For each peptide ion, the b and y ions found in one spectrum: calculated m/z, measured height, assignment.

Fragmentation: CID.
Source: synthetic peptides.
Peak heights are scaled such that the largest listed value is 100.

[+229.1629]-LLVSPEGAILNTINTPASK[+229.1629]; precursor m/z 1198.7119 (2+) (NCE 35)
343.254: 8.3 (b1)
376.276: 25.0 (y1)
456.338: 33.3 (b2)
463.308: 16.7 (y2)
534.345: 8.3 (y3)
555.407: 83.3 (b3)
631.398: 100.0 (y4)
642.439: 58.3 (b4)
700.919: 8.3 (y11++)
732.445: 50.0 (y5)
739.492: 8.3 (b5)
846.488: 50.0 (y6)
868.534: 41.7 (b6)
925.556: 16.7 (b7)
959.572: 16.7 (y7)
996.593: 75.0 (b8)
1027.588: 33.3 (y18++)
1060.620: 25.0 (y8)
1109.677: 83.3 (b9)
1174.663: 66.7 (y9)
1222.761: 33.3 (b10)
1287.747: 50.0 (y10)
1336.804: 25.0 (b11)
1400.831: 16.7 (y11)
1437.851: 16.7 (b12)
1528.890: 16.7 (y13)
1550.936: 8.3 (b13)
1754.985: 50.0 (y15)
1766.026: 25.0 (b15)
1842.017: 41.7 (y16)

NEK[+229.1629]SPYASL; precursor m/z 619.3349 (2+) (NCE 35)
219.134: 5.1 (y2)
244.093: 2.0 (b2)
290.171: 4.0 (y3)
393.221: 2.0 (b5++)
453.234: 5.1 (y4)
474.753: 13.1 (b6++)
497.792: 2.0 (y7++)
510.272: 91.9 (b7++)
550.287: 34.4 (y5)
553.788: 100.0 (b8++)
562.313: 9.1 (y8++)
601.351: 45.5 (b3)
637.319: 17.2 (y6)
688.383: 41.4 (b4)
785.435: 1.0 (b5)
948.499: 17.2 (b6)
994.577: 9.1 (y7)
1019.536: 14.1 (b7)

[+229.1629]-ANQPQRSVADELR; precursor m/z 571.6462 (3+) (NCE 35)
175.119: 5.0 (y1)
288.203: 58.0 (y2)
301.207: 2.0 (b1)
415.250: 3.0 (b2)
417.246: 31.0 (y3)
462.764: 8.0 (b6++)
506.280: 3.0 (b7++)
532.273: 3.0 (y4)
543.309: 14.0 (b3)
555.815: 4.0 (b8++)
585.815: 2.0 (y10++)
591.333: 4.0 (b9++)
603.310: 5.0 (y5)
640.362: 3.0 (b4)
648.847: 93.0 (b10++)
649.844: 64.0 (y11++)
702.378: 3.0 (y6)
706.866: 3.0 (y12++)
713.368: 100.0 (b11++)
768.420: 2.0 (b5)
769.910: 12.0 (b12++)
789.410: 7.0 (y7)

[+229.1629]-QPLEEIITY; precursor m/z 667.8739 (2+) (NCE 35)
283.129: 57.9 (y2)
358.229: 5.3 (b1)
396.213: 10.5 (y3)
509.297: 2.6 (y4)
568.366: 26.3 (b3)
638.340: 5.3 (y5)
697.408: 5.3 (b4)
826.451: 15.8 (b5)
939.535: 42.1 (b6)
977.519: 5.3 (y8)
1052.619: 100.0 (b7)

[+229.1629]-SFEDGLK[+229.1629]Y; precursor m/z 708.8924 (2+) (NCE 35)
317.202: 6.0 (b1)
464.271: 7.0 (b2)
539.339: 40.0 (y2)
593.313: 28.0 (b3)
618.355: 100.0 (b7++)
652.423: 4.0 (y3)
765.362: 4.0 (b5)
824.472: 12.0 (y5)
878.446: 9.0 (b6)
953.514: 5.0 (y6)
1100.583: 6.0 (y7)

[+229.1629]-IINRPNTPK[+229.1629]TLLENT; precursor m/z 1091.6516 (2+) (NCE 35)
343.254: 3.2 (b1)
456.338: 3.2 (b2)
476.235: 4.8 (y4)
519.817: 1.6 (b7++)
570.381: 4.8 (b3)
726.482: 9.5 (b4)
728.914: 1.6 (y11++)
746.972: 11.1 (b9++)
797.496: 11.1 (b10++)
806.965: 4.8 (y12++)
823.535: 3.2 (b5)
854.038: 17.5 (b11++)
910.580: 38.1 (b12++)
920.528: 4.8 (y14++)
937.578: 6.3 (b6)
975.101: 66.7 (b13++)
1032.123: 100.0 (b14++)
1038.626: 15.9 (b7)
1047.625: 22.2 (y7)
1144.677: 11.1 (y8)
1245.725: 3.2 (y9)
1456.821: 4.8 (y11)
1492.936: 1.6 (b9)
1726.965: 1.6 (y13)
1840.049: 3.2 (y14)

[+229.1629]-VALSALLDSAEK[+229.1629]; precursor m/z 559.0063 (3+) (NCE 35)
329.239: 1.0 (b1)
332.197: 3.0 (y4++)
376.276: 76.0 (y1)
389.711: 4.0 (y5++)
400.276: 3.0 (b2)
446.253: 6.0 (y6++)
502.795: 5.0 (y7++)
505.318: 88.0 (y2)
513.360: 9.0 (b3)
538.313: 11.0 (y8++)
576.355: 100.0 (y3)
600.392: 4.0 (b4)
663.387: 8.0 (y4)
671.429: 11.0 (b5)
673.890: 3.0 (y11++)
778.414: 10.0 (y5)
784.513: 22.0 (b6)
891.498: 1.0 (y6)
897.597: 6.0 (b7)
1012.624: 1.0 (b8)

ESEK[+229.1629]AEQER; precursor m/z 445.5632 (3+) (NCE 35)
175.119: 16.0 (y1)
217.082: 5.0 (b2)
281.135: 13.0 (y4++)
304.162: 22.0 (y2)
316.654: 22.0 (y5++)
346.124: 5.0 (b3)
352.195: 11.0 (b4++)
387.713: 17.0 (b5++)
432.220: 100.0 (y3)
495.283: 38.0 (y6++)
516.264: 9.0 (b7++)
559.804: 31.0 (y7++)
561.263: 86.0 (y4)
580.785: 14.0 (b8++)
603.320: 7.0 (y8++)
632.300: 53.0 (y5)
703.382: 5.0 (b4)
774.419: 1.0 (b5)

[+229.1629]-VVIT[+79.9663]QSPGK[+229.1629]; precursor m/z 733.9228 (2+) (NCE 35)
309.195: 1.0 (y4++)
329.239: 21.0 (b1)
376.276: 45.0 (y1)
428.307: 27.0 (b2)
433.297: 9.0 (y2)
463.731: 3.0 (y6++)
520.273: 3.0 (y7++)
530.350: 100.0 (y3)
541.391: 33.0 (b3)
569.807: 3.0 (y8++)
617.382: 47.0 (y4)
722.405: 11.0 (b4)
745.441: 47.0 (y5)
850.464: 8.0 (b5)
926.455: 10.0 (y6)
937.496: 29.0 (b6)
1034.548: 9.0 (b7)
1039.539: 8.0 (y7)
1091.570: 12.0 (b8)
1138.607: 9.0 (y8)

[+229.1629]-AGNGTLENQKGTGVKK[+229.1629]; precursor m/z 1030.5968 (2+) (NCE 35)
301.207: 4.0 (b1)
358.229: 5.0 (b2)
376.276: 37.0 (y1)
472.272: 100.0 (b3)
504.371: 1.0 (y2)
529.293: 9.0 (b4)
594.867: 2.0 (y9++)
603.439: 16.0 (y3)
621.836: 1.0 (b10++)
630.341: 3.0 (b5)
659.388: 3.0 (y10++)
660.461: 52.0 (y4)
729.381: 45.0 (b13++)
743.425: 4.0 (b6)
761.508: 5.0 (y5)
766.454: 2.0 (y12++)
778.915: 3.0 (b14++)
794.965: 7.0 (y13++)
842.963: 49.0 (b15++)
851.986: 5.0 (y14++)
872.468: 7.0 (b7)
880.497: 6.0 (y15++)
946.625: 5.0 (y7)
986.510: 13.0 (b8)
1114.569: 2.0 (b9)
1188.726: 1.0 (y9)
1242.664: 2.0 (b10)
1299.685: 2.0 (b11)
1317.769: 2.0 (y10)
1400.733: 16.0 (b12)
1430.853: 5.0 (y11)
1457.755: 21.0 (b13)
1588.922: 58.0 (y13)
1684.918: 33.0 (b15)
1702.965: 22.0 (y14)

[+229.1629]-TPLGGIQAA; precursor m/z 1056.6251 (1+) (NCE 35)
331.218: 11.0 (b1)
516.278: 2.0 (y6)
541.355: 17.0 (b3)
598.376: 14.0 (b4)
655.398: 42.0 (b5)
726.414: 78.0 (y8)
768.482: 64.0 (b6)
896.540: 100.0 (b7)
967.577: 87.0 (b8)

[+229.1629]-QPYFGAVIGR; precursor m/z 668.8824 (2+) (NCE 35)
345.224: 1.0 (y3)
358.229: 44.0 (b1)
444.293: 1.0 (y4)
515.330: 1.0 (y5)
572.352: 6.0 (y6)
618.345: 4.0 (b3)
719.420: 4.0 (y7)
765.413: 4.0 (b4)
822.435: 3.0 (b5)
882.483: 2.0 (y8)
893.472: 9.0 (b6)
979.536: 100.0 (y9)
992.540: 12.0 (b7)
1105.624: 4.0 (b8)
1162.646: 4.0 (b9)

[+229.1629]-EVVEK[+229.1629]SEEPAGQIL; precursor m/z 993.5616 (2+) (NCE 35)
359.213: 3.0 (b1)
430.266: 1.0 (y4)
458.281: 4.0 (b2)
557.350: 3.0 (b3)
598.356: 8.0 (y6)
630.366: 8.0 (b7++)
686.392: 7.0 (b4)
694.887: 25.0 (b8++)
727.398: 3.0 (y7)
743.414: 8.0 (b9++)
764.925: 6.0 (y12++)
778.932: 16.0 (b10++)
807.443: 13.0 (b11++)
856.441: 5.0 (y8)
871.472: 100.0 (b12++)
928.014: 68.0 (b13++)
943.473: 18.0 (y9)
1043.650: 6.0 (b5)
1130.682: 2.0 (b6)
1259.725: 8.0 (b7)
1300.731: 4.0 (y10)
1388.767: 24.0 (b8)
1429.774: 2.0 (y11)
1528.842: 2.0 (y12)
1613.879: 1.0 (b11)
1627.910: 2.0 (y13)